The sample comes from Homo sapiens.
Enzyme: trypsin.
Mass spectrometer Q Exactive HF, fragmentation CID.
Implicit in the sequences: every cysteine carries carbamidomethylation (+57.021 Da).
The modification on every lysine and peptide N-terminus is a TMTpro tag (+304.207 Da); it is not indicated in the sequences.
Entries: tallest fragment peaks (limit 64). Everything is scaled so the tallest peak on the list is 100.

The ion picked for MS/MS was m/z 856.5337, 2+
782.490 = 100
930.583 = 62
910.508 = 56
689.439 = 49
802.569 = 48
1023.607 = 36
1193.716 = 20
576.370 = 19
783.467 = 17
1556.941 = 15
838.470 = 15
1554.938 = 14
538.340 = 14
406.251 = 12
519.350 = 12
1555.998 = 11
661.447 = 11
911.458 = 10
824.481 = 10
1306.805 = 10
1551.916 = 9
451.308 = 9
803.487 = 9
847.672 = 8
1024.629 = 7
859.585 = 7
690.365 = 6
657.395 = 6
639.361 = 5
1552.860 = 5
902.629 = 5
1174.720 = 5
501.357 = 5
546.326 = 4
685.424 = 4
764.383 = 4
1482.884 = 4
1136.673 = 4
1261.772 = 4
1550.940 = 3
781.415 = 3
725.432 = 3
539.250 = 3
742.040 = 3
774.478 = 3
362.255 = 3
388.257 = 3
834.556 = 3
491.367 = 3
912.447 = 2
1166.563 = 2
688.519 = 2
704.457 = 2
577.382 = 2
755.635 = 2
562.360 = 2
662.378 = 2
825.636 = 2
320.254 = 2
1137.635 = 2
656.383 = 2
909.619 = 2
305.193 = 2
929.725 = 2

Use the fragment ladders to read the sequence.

For precursor m/z 856.5337 and charge 2+: neutral mass 1711.053 Da.

From the C-terminus, the y series, with water plus one proton (19.018) as its origin:
y1 451.308: +432.290 = K(+304.21)
y2 538.340: +87.032 = S
y3 685.424: +147.084 = F
y4 782.490: +97.066 = P
y 1306.805: +524.315 = a gap that this step does not resolve
Remainder from the last y ion to MH+: 405.26 = T with the terminal +304.21

b series, read from the N-terminus, beginning at a proton (1.007):
b1 406.251: +405.244 = T with the terminal +304.21
b2 519.350: +113.099 = L/I
b3 576.370: +57.020 = G
b4 689.439: +113.069 = L/I
b 930.583: +241.144 = possibly L/I + Q
b 1174.720: +244.137 = possibly F + P, or L/I + M
From the final b ion to the whole peptide (MH+ minus water): 519.33 = possibly K(+304.21) + S

So far the sequence reads TLGL[241.144 Da]PFSK, with masses in place of the unread parts. I and L are not distinguished.

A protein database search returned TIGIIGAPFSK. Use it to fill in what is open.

241.144 Da is IGA, whose residues add up to 241.143.
Total: 1711.053 Da calculated, 1711.053 Da from the precursor.

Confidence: very high, 99%
Fragment annotation:
mz,ion
451.31,y1
538.34,y2
685.42,y3
782.49,y4
910.51,y6
1023.61,y7
1136.67,y8
1193.72,y9
1306.81,y10
406.25,b1
519.35,b2
576.37,b3
689.44,b4
859.59,b6
930.58,b7
1174.72,b9
1261.77,b10
491.37,a2
661.45,a4
577.38,b3 M+1